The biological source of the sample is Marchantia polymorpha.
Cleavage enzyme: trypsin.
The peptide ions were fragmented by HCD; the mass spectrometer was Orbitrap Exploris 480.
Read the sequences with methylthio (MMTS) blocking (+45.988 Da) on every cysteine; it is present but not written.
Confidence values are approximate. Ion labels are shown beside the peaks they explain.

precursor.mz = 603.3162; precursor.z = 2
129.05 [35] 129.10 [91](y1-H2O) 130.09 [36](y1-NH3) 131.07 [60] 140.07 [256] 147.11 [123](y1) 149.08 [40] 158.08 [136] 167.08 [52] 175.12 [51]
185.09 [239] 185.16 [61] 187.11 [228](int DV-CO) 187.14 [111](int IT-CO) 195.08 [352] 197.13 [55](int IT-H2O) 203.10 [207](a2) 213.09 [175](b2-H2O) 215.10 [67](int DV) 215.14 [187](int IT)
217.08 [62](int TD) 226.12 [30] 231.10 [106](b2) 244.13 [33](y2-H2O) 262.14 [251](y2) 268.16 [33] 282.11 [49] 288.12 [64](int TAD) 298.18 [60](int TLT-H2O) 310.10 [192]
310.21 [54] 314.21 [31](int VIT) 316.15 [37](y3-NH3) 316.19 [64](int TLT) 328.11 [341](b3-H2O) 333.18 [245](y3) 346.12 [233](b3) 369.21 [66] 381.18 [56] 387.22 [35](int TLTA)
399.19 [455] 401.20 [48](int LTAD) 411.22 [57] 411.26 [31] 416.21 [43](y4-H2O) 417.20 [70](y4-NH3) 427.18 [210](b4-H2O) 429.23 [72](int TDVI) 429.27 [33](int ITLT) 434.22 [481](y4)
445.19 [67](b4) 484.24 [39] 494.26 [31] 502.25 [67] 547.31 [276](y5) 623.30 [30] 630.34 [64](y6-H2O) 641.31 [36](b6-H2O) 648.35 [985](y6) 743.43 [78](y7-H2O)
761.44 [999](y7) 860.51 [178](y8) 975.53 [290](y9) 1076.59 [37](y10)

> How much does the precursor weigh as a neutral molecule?
Taking the proton mass 1.00728 off the m/z and then multiplying by 2 gives 1204.618 Da.

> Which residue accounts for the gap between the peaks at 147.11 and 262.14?
The peaks are 115.03 apart, matching aspartate (D) with residue mass 115.03.

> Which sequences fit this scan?
ETDVITLTADK (very high)

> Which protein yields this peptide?
Uncharacterized protein (MARPO_0081s0068, A0A2R6WKH0), residues 2260 to 2270.

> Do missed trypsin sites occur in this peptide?
Missed sites: 0.

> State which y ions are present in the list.
y1, y2, y3, y4, y5, y6, y7, y8, y9 and y10.